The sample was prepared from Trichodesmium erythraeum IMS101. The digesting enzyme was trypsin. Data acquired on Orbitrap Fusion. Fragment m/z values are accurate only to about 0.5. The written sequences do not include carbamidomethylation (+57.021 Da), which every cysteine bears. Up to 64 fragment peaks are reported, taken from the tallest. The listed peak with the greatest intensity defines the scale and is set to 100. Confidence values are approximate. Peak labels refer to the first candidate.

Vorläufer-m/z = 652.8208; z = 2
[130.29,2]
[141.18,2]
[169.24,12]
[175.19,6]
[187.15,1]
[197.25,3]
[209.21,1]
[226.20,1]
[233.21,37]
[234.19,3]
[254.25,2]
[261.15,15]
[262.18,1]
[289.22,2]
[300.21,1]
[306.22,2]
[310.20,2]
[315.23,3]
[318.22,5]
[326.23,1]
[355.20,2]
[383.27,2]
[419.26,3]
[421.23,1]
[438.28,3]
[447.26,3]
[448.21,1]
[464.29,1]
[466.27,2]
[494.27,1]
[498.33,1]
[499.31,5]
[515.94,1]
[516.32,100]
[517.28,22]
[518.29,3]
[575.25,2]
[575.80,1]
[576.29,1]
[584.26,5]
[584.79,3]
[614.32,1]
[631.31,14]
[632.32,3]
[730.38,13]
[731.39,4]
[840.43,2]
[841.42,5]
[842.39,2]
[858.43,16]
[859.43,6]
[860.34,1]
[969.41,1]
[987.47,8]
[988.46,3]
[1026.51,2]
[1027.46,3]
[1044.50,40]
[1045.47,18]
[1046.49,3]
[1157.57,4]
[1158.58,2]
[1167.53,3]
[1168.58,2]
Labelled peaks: 175.19 is y1, 306.22 is y2, 419.26 is y3, 516.32 is y4, 631.31 is y5, 730.38 is y6, 858.43 is y7, 987.47 is y8, 1044.50 is y9, 1157.57 is y10, 261.15 is b2, 318.22 is b3, 447.26 is b4, 575.25 is b5, 499.31 is y4-NH3, 841.42 is y7-NH3, 1026.51 is y9-H2O, 1027.46 is y9-NH3, 233.21 is a2, 517.28 is y4 M+1, 632.32 is y5 M+1, 731.39 is y6 M+1, 842.39 is y7-NH3 M+1, 859.43 is y7 M+1, 988.46 is y8 M+1, 1045.47 is y9 M+1, 1158.58 is y10 M+1
Matches:
  M[Oxidation]LGEQVDPLMR - 99%
Mods: oxidation on M1 | Precursor mass error: +0.5 ppm | Intensity explained: 81% | Bonds covered: 10 of 10 | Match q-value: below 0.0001 | Source protein: ATP synthase subunit delta (atpH, Q112Z5) | Residues: 67-77 | Organism: Trichodesmium erythraeum | Measured neutral mass: 1303.627 Da